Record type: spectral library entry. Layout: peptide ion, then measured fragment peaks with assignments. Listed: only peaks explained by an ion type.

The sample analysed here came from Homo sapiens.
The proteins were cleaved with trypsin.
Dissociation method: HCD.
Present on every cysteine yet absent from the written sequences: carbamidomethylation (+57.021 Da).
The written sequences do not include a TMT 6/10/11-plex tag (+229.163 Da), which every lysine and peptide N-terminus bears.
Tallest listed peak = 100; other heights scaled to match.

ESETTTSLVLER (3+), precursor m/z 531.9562
158.092 : 18 (y1-17)
173.128 : 23 (int SL-28)
175.119 : 100 (y1)
185.165 : 19 (int LV-28)
201.123 : 16 (int SL)
213.160 : 14 (int LV)
215.139 : 7 (int LE-28)
230.170 : 24 (cleaved tag)
243.134 : 11 (int LE)
287.135 : 17 (y2-17)
300.192 : 10 (int SLV)
304.162 : 19 (y2)
331.218 : 8 (a1)
359.213 : 27 (b1)
400.220 : 15 (y3-17)
417.245 : 53 (y3)
428.235 : 10 (b2-18)
446.245 : 49 (b2)
516.314 : 81 (y4)
547.293 : 25 (a3)
575.287 : 81 (b3)
629.398 : 34 (y5)
648.340 : 14 (a4)
676.335 : 44 (b4)
716.430 : 48 (y6)
749.391 : 9 (a5)
759.373 : 22 (b5-18)
777.383 : 13 (b5)
817.479 : 18 (y7)
860.419 : 9 (b6-18)
861.422 : 9 (b6-18 iso1)
947.452 : 14 (b7-18)
Certainty: 99%

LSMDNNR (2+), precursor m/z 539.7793
112.087 : 24 (Imm-R-17)
158.093 : 19 (y1-17)
175.119 : 70 (y1)
230.170 : 100 (cleaved tag)
272.136 : 15 (y2-17)
315.260 : 18 (a1)
343.255 : 26 (b1)
386.177 : 15 (y3-17)
402.291 : 5 (a2)
403.205 : 79 (y3)
430.287 : 36 (b2)
531.268 : 5 (p-17(2+))
533.334 : 8 (a3)
561.329 : 17 (b3)
649.274 : 6 (y5)
676.354 : 74 (b4)
736.305 : 28 (y6)
790.399 : 19 (b5)
Certainty: 98%

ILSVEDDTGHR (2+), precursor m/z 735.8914
110.071 : 39 (Imm-H)
112.087 : 12 (Imm-R-17)
158.092 : 17 (y1-17)
175.119 : 83 (y1)
230.170 : 100 (cleaved tag)
315.260 : 19 (a1)
343.254 : 24 (b1)
456.338 : 11 (b2)
470.247 : 57 (y4)
543.372 : 11 (b3)
585.274 : 19 (y5)
727.383 : 9 (p-17(2+))
886.511 : 10 (b6)
1001.536 : 24 (b7)
1015.445 : 16 (y9)
1128.534 : 25 (y10)
1159.612 : 8 (b9)
Certainty: 99%

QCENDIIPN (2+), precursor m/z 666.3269
133.061 : 8 (y1)
213.087 : 14 (y2-17)
230.114 : 67 (y2)
230.170 : 24 (cleaved tag)
244.093 : 3 (int EN)
330.234 : 3 (a1)
358.229 : 8 (b1)
518.260 : 5 (b2)
647.303 : 7 (b3)
743.332 : 3 (b4-18)
761.344 : 15 (b4)
859.342 : 4 (b5-17)
876.372 : 100 (b5)
989.458 : 16 (b6)
1102.543 : 2 (b7)
Certainty: 99%